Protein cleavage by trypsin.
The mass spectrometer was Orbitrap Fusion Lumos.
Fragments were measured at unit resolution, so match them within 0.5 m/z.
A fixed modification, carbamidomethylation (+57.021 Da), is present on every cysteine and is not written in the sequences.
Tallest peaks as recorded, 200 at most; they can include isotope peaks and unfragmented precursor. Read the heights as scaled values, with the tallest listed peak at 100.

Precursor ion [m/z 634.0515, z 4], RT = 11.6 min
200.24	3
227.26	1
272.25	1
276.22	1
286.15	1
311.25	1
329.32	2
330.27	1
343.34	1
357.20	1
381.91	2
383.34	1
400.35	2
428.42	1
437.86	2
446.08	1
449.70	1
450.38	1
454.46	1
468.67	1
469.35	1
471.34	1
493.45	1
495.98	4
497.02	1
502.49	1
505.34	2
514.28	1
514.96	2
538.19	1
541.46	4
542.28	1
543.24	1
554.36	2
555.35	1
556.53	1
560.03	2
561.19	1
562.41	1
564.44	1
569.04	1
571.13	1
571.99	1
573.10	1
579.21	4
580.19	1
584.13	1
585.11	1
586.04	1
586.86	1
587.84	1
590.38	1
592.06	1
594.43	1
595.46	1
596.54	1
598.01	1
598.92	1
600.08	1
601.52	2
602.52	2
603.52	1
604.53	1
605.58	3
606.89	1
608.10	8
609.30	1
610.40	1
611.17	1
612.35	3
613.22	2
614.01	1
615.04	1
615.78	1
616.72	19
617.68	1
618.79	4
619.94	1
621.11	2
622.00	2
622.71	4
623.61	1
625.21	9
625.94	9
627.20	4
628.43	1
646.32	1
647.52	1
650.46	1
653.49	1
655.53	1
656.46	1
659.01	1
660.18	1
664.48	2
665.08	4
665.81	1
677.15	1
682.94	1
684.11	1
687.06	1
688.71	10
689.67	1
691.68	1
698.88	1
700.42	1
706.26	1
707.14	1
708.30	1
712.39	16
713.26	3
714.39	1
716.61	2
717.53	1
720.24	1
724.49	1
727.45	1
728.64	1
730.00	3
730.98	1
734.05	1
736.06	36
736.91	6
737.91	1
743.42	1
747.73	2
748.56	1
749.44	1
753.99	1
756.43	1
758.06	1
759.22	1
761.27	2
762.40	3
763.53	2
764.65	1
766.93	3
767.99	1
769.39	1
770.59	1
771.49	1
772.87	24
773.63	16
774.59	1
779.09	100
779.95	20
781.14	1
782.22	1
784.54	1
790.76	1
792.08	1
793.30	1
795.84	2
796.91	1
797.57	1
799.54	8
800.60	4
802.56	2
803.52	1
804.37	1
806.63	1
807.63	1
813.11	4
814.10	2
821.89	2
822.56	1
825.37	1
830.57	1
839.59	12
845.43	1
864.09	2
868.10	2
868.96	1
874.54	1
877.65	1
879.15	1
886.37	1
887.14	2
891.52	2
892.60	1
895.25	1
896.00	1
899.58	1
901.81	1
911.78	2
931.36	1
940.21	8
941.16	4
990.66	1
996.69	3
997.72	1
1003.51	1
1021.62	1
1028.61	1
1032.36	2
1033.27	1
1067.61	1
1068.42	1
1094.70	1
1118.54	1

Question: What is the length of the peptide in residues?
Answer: Its length is 24 residues.

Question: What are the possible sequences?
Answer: AKEAAALGSHGSCSSEVEKETQEK
Confidence: 99%

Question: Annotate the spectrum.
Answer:
ion	m/z
y22^3	779.09
y21^3	736.06
b8	712.39
y19^3	688.71
y17^2	940.21
y16^3	608.10
y8^2	495.98
y6	762.40
y18^2	996.69
b2	200.24
b8 13C	713.26
b17^2	821.89
b3	329.32
y15^2	868.10
y4	505.34